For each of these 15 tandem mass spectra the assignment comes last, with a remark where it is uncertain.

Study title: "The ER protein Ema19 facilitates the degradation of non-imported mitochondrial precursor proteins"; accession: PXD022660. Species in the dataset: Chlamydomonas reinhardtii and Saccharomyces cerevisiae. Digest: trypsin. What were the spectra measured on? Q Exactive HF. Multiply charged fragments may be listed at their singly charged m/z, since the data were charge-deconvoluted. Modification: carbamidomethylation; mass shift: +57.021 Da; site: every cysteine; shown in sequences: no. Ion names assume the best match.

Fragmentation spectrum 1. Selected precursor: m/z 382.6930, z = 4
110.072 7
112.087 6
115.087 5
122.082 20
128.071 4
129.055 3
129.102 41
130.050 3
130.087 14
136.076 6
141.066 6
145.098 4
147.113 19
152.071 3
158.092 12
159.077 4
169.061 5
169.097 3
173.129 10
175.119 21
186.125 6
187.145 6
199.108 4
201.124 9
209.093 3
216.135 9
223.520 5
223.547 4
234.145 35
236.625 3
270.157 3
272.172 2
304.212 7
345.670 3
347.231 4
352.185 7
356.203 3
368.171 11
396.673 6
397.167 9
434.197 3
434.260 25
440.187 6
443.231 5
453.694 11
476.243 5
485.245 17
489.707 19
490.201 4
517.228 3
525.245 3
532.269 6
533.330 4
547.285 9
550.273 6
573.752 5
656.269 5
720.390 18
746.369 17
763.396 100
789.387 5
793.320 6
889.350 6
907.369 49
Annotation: y1 +K at 147.113, y2 +S at 234.145, y3 +L at 347.231, y4 +S at 434.260, y5 +V at 533.330, y1-18 at 129.102, y1-17 at 130.087, y2-18 at 216.135, b2-17 at 169.061, b6-17 at 656.269, b7-17 at 793.320, b7-18^2 at 396.673, b7-17^2 at 397.167, b8-17 at 907.369, b8-18^2 at 453.694, b9-17^2 at 489.707, a2 at 158.092, immonium H at 110.072, immonium R-17 at 112.087
Candidate: QGESDRHNAVSLSK 90%
Molecular formula: C61H102N22O24 | Precursor mass error: -0.5 ppm | Backbone bonds with an ion: 5 of 13

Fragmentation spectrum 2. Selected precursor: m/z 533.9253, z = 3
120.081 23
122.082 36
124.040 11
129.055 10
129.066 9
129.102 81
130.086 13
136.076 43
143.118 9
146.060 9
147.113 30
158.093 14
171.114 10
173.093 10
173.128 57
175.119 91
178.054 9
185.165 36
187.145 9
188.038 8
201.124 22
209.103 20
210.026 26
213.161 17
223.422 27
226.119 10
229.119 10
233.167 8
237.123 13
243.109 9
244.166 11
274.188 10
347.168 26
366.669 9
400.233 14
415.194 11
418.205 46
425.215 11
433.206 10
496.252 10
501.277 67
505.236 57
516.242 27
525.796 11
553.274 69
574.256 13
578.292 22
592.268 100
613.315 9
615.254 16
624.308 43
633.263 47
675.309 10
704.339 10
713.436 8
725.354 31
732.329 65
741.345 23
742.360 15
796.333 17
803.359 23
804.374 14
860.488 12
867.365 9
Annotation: y1 +R at 175.119, y3 +YS at 425.215, y4 +A at 496.252, y5 +G at 553.274, y6 +A at 624.308, y7 +T at 725.354, b2 +ID at 229.119, y1-17 at 158.093, a2 at 201.124, immonium Y at 136.076
Candidate: IDDKSQSTTAGAYSR 99%
Molecular formula: C65H106N20O27 | Precursor mass error: +0.3 ppm | Backbone bonds with an ion: 7 of 14

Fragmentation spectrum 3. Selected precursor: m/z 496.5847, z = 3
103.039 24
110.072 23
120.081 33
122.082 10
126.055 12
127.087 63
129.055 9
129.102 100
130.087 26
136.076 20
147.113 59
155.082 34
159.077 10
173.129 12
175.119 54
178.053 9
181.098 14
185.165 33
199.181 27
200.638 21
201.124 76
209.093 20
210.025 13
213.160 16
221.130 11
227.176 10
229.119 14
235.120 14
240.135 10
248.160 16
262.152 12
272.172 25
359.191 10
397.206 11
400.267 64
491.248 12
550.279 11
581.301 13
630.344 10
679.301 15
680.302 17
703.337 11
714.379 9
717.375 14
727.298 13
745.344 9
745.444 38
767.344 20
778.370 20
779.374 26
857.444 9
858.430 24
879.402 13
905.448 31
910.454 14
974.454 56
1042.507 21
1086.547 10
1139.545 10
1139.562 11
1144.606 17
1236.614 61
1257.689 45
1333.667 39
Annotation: y1 +K at 147.113, y8 at 905.448, y9 +H at 1042.507, y10 +P at 1139.562, y11 +P at 1236.614, y12 +P at 1333.667, b2 +GP at 155.082, y1-18 at 129.102, y1-17 at 130.087, a2 at 127.087, immonium H at 110.072, immonium Y at 136.076
Candidate: GPPPPHPQQANGYK 90%
Molecular formula: C67H98N20O19 | Precursor mass error: +0.4 ppm | Backbone bonds with an ion: 6 of 13

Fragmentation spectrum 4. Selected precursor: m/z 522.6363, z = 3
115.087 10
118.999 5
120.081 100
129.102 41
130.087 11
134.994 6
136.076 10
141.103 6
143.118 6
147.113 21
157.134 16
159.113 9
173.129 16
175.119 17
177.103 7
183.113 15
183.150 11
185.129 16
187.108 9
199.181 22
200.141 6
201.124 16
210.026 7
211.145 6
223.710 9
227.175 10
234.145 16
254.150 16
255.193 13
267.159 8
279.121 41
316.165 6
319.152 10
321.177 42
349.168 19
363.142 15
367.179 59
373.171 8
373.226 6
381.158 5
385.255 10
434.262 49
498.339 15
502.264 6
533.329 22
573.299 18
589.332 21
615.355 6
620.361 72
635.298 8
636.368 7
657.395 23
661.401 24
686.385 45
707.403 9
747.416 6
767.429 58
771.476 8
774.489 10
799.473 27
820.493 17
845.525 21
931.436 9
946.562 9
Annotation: y1 +K at 147.113, y2 +S at 234.145, y3 +S at 321.177, y4 +I at 434.262, y5 +V at 533.329, y6 +S at 620.361, y7 +F at 767.429, b2 +IA at 185.129, b5 +KFE at 589.332, b6 +P at 686.385, b7 +L at 799.473, y1-18 at 129.102, y1-17 at 130.087, a2 at 157.134, a7 at 771.476, int. SV-28 at 159.113, int. IS-28 at 173.129, int. IS-18 at 183.113, int. PL-28 at 183.150, int. SV at 187.108, int. AK at 200.141, int. IS at 201.124, int. PL at 211.145, int. KFEP at 502.264, int. PLFSVI at 657.395, immonium F at 120.081
Candidate: IAKFEPLFSVISSK 99%
Molecular formula: C75H120N16O20 | Precursor mass error: +0.4 ppm | Backbone bonds with an ion: 10 of 13

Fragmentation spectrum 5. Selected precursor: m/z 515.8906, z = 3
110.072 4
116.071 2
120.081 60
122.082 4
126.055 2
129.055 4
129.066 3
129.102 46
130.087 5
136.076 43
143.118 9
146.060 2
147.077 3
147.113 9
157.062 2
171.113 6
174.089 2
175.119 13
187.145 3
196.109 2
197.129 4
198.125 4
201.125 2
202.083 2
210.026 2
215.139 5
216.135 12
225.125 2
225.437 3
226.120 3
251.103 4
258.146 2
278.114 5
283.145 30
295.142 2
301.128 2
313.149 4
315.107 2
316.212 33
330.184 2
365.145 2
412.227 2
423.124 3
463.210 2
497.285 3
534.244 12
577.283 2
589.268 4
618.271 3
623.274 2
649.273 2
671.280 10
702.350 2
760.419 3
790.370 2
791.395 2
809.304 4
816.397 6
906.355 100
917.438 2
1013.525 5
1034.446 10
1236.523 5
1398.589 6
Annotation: y1 +R at 175.119, y3 +CQ at 463.210, y4 +A at 534.244, y5 +D at 649.273, y6 +C at 809.304, y7 +P at 906.355, y8 +K at 1034.446, y10^2 +NS at 618.271, y11 +Y at 1398.589, b5-17 at 623.274, a2 at 283.145, int. NS-28 at 174.089, int. SK-18 at 198.125, int. NS at 202.083, int. SK at 216.135, int. YN at 278.114, int. YNS at 365.145, immonium F at 120.081, immonium Y at 136.076
Candidate: FYNSKPCDACQR 99%
Molecular formula: C64H96N20O21S2 | Precursor mass error: -0.0 ppm | Backbone bonds with an ion: 9 of 11

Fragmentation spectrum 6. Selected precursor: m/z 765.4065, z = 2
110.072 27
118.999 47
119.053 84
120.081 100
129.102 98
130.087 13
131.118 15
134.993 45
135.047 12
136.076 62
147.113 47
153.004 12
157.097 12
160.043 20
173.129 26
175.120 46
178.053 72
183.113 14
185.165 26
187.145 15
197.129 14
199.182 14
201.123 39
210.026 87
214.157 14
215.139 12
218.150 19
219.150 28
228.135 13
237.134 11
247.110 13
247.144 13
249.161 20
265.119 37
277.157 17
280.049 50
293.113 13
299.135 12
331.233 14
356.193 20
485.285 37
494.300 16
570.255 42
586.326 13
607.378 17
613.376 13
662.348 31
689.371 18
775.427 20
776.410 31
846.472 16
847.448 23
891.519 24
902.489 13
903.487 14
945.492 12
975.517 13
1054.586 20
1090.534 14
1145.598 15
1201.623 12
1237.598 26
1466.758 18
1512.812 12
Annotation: y1 +K at 147.113, y2 +A at 218.150, y3 +L at 331.233, y4 +Y at 494.300, y5 +L at 607.378, y8 +NAV at 891.519, y9 +Y at 1054.586, y10 +M[+15.9949] at 1201.623, b2 +IS at 201.123, y1-18 at 129.102, y1-17 at 130.087, b2-18 at 183.113, a2 at 173.129, immonium Y at 136.076
Candidate: ISQM[+15.9949]YNAVLYLAK 99%
Molecular formula: C70H112N16O20S | Precursor mass error: +1.6 ppm | Backbone bonds with an ion: 9 of 12

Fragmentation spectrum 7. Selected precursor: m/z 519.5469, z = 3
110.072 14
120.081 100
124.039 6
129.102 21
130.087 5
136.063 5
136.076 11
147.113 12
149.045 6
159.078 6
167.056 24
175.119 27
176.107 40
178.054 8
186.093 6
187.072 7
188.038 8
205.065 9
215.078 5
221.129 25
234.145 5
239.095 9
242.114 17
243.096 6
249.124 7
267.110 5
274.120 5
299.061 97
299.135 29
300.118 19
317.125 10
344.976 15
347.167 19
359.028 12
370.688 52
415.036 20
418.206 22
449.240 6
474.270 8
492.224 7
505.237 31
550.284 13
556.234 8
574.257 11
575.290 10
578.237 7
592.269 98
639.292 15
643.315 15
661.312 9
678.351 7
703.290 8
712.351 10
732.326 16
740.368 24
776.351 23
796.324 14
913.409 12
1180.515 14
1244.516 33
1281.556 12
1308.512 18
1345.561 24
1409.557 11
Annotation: y1 +R at 175.119, y5 at 703.290, y10 at 1308.512, y11 +T at 1409.557, b2 +FT at 249.124, y4-64 at 492.224, y5-64 at 639.292, y6-64 at 776.351, y7-64 at 913.409, y10-64 at 1244.516, y11-64 at 1345.561, a2 at 221.129, immonium H at 110.072, immonium F at 120.081
Candidate: FTSDEHHFSM[+15.9949]M[+15.9949]R 90%
Molecular formula: C65H93N19O22S2 | Precursor mass error: +0.3 ppm | Backbone bonds with an ion: 4 of 11

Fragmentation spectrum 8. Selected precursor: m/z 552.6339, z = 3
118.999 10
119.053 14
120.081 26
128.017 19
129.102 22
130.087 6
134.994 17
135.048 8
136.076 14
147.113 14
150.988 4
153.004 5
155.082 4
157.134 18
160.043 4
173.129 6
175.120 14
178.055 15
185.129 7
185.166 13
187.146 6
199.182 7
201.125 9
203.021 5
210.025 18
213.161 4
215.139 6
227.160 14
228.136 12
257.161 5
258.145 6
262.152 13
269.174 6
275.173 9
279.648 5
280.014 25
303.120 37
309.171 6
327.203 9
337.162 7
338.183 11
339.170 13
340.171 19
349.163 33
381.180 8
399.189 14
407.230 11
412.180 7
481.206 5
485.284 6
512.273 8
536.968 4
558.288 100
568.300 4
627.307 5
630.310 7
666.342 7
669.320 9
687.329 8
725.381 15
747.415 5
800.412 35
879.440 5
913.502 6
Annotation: y1 +K at 147.113, y2 +Q at 275.173, y5 +PGE at 558.288, y5^2 at 279.648, y6 +E at 687.329, y7 +I at 800.412, y8 +I at 913.502, y1-18 at 129.102, y1-17 at 130.087, y2-18 at 257.161, y2-17 at 258.145, y6-18 at 669.320, b4-18 at 399.189, b5-18 at 512.273, b6-17 at 627.307, b7-18 at 725.381, int. VIN at 327.203, int. PGEQ at 412.180
Candidate: ETSVINVIIEPGEQK 90%
Molecular formula: C72H122N18O26 | Precursor mass error: +1.3 ppm | Backbone bonds with an ion: 6 of 14

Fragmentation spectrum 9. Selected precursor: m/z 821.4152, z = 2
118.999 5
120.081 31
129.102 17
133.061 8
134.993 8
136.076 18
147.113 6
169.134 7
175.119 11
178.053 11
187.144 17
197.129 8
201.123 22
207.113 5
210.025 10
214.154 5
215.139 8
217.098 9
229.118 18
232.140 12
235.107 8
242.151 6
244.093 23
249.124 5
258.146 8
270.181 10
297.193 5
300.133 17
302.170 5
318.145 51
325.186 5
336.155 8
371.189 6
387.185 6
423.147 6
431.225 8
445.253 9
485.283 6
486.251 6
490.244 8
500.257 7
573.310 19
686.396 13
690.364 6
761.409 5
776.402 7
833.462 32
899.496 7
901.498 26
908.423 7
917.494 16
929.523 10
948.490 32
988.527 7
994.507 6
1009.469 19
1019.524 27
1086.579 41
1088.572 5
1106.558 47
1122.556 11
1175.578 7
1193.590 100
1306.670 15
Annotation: y1 +R at 175.119, y2 +G at 232.140, y4 +NV at 445.253, y5 +Q at 573.310, y6 +I at 686.396, y7 +F at 833.462, y8 +D at 948.490, y9 +A at 1019.524, y10 +S at 1106.558, y11 +S at 1193.590, y12 +I at 1306.670, b2 +FS at 235.107, b3 +T at 336.155, y11-18 at 1175.578, b2-18 at 217.098, b3-18 at 318.145, b4-18 at 431.225, a2 at 207.113, int. TI-28 at 187.144, int. TI-18 at 197.129, int. IS at 201.123, int. IQ-28 at 214.154, int. TI at 215.139, int. IQ at 242.151, int. STI at 302.170, immonium F at 120.081
Candidate: FSTISSADFIQNVGR 99%
Molecular formula: C72H112N20O24 | Precursor mass error: +0.0 ppm | Backbone bonds with an ion: 12 of 14

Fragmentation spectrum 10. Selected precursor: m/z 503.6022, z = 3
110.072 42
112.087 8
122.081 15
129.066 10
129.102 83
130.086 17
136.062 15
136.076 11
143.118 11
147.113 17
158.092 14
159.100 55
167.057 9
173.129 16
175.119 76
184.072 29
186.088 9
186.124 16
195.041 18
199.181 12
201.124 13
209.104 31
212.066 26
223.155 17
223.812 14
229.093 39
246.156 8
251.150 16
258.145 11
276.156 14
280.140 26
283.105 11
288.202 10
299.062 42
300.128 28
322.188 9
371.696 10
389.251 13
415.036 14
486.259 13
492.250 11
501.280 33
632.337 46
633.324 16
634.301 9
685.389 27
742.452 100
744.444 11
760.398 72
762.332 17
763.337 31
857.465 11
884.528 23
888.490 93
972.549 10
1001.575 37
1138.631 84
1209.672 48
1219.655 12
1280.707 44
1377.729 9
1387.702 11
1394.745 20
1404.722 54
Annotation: y1 +R at 175.119, y2 +L at 288.202, y3 +T at 389.251, y5 +EN at 632.337, y6 +Q at 760.398, y7 +K at 888.490, y8 +I at 1001.575, y9 +H at 1138.631, y10 +A at 1209.672, y11 +A at 1280.707, y12 +N at 1394.745, b2 +NN at 229.093, b3 +A at 300.128, y1-17 at 158.092, y3-18^2 at 186.124, y6-18^2 at 371.696, y12-17 at 1377.729, b2-17 at 212.066, b3-17 at 283.105, int. NA at 186.088, int. AH at 209.104, int. HI-28 at 223.155, int. HI at 251.150, int. AAH at 280.140, int. AHI at 322.188, immonium H at 110.072, immonium R-17 at 112.087
Candidate: NNAAHIKQENTLR 99%
Molecular formula: C62H105N23O21 | Precursor mass error: -0.5 ppm | Backbone bonds with an ion: 11 of 12

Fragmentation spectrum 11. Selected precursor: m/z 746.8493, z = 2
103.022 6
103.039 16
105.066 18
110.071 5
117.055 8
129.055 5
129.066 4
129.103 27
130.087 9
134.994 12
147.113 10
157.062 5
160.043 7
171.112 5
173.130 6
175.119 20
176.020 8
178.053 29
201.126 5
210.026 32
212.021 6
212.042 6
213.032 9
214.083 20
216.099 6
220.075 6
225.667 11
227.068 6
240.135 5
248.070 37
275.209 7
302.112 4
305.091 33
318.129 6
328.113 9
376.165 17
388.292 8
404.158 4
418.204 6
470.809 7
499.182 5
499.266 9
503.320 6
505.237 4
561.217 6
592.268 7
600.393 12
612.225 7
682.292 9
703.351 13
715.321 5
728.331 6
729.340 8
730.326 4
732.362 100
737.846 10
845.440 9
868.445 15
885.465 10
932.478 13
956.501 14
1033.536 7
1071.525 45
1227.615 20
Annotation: y1 +R at 175.119, y7 at 732.362, y8 +I at 845.440, y9 +S at 932.478, y10 +T at 1033.536, b5 at 561.217, b2-18 at 227.068, b3-18 at 328.113, a3 at 318.129, parent-18^2 at 737.846
Candidate: [+42.0106]-SDTNTSIPNTSSAR 90%
Molecular formula: C58H97N19O27 | Precursor mass error: +2.6 ppm | Backbone bonds with an ion: 5 of 13

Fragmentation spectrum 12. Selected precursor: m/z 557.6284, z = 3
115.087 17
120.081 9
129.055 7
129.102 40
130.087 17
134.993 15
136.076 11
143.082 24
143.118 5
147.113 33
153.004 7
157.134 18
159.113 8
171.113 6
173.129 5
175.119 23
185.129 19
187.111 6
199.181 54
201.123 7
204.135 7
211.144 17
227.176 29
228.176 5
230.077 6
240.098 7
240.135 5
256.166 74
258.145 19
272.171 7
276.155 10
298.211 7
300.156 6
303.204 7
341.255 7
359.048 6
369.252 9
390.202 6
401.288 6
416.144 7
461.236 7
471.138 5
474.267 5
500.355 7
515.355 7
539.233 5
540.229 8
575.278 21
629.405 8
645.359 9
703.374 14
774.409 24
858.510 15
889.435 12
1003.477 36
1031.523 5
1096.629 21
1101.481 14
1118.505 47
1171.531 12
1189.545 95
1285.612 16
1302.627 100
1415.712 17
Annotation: y1 +K at 147.113, y2 +E at 276.155, y3 +N at 390.202, y4 +A at 461.236, y5 +N at 575.278, y6 +K at 703.374, y7 +A at 774.409, y8 +D at 889.435, y9 +N at 1003.477, y10 +D at 1118.505, y11 +A at 1189.545, y12 +L at 1302.627, y13 +I at 1415.712, b2 +AA at 143.082, b3 +L at 256.166, b4 +I at 369.252, y1-18 at 129.102, y1-17 at 130.087, y2-18 at 258.145, y10-17 at 1101.481, y11-18 at 1171.531, y12-17 at 1285.612, a2 at 115.087, a4 at 341.255, int. AL-28 at 157.134, int. AL at 185.129, int. LI-28 at 199.181, int. LI at 227.176, int. DN at 230.077, int. ALI at 298.211, int. LAD at 300.156, int. ADND at 416.144
Candidate: AALILADNDAKNANEK 99%
Molecular formula: C70H119N21O26 | Precursor mass error: -0.1 ppm | Backbone bonds with an ion: 14 of 15

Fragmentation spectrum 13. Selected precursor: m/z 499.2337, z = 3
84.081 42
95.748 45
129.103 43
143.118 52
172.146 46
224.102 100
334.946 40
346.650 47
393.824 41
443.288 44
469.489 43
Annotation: immonium K-17 at 84.081
Candidate: KMAADGTLAEM[+15.9949]DAR 45%; alternatively KM[+15.9949]AADGTLAEMDAR 15%

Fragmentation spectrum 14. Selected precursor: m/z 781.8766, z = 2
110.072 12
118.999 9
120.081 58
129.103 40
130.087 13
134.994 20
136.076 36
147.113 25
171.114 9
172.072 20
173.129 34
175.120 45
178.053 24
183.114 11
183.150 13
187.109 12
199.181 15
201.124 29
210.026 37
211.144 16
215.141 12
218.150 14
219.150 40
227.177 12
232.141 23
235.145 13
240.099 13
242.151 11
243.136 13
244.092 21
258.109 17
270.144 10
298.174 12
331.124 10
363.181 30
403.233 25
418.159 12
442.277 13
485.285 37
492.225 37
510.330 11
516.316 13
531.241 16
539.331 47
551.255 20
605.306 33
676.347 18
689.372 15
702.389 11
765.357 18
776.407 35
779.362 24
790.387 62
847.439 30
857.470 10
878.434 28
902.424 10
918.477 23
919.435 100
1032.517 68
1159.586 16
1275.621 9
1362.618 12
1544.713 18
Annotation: y1 +R at 175.120, y2 +G at 232.141, y3 +M at 363.181, y4 +E at 492.225, y5 +L at 605.306, y6 +A at 676.347, y7 +N at 790.387, y8 +E at 919.435, y9 +L at 1032.517, y12 +SDQ at 1362.618, b2 +IS at 201.124, b5 +SDQ at 531.241, b2-18 at 183.114, b3-18 at 270.144, a2 at 173.129, int. SDQ at 331.124, int. SSDQ at 418.159
Candidate: ISSDQLENALEMGR 99%
Molecular formula: C63H107N19O25S | Precursor mass error: -1.3 ppm | Backbone bonds with an ion: 10 of 13

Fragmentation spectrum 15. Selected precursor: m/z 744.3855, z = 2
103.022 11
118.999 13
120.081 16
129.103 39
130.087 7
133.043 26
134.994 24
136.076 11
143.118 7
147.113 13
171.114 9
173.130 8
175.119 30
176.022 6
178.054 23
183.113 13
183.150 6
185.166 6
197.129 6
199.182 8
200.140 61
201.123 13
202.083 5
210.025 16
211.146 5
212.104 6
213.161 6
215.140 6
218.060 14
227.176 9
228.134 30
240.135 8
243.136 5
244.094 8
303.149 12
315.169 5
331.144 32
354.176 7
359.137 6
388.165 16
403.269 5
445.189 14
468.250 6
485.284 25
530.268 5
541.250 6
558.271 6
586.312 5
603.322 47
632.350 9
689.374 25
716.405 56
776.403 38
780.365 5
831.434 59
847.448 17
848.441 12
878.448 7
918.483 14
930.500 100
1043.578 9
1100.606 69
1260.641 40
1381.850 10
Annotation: y1 +R at 175.119, y6 at 603.322, y7 +I at 716.405, y8 +D at 831.434, y9 +V at 930.500, y10 +I at 1043.578, y11 +G at 1100.606, y12 +C at 1260.641, b2 +NL at 228.134, b3 +C at 388.165, b4 +G at 445.189, b5 +I at 558.271, b5-17 at 541.250, a2 at 200.140, int. GI-28 at 143.118, int. GI at 171.114, int. IV-28 at 185.166, int. SN at 202.083, int. IV at 213.161, int. CG at 218.060, int. LCG at 331.144, immonium C(cam) at 133.043
Candidate: NLCGIVDIGSNGIR 99%
Molecular formula: C61H106N20O21S | Precursor mass error: +0.2 ppm | Backbone bonds with an ion: 8 of 13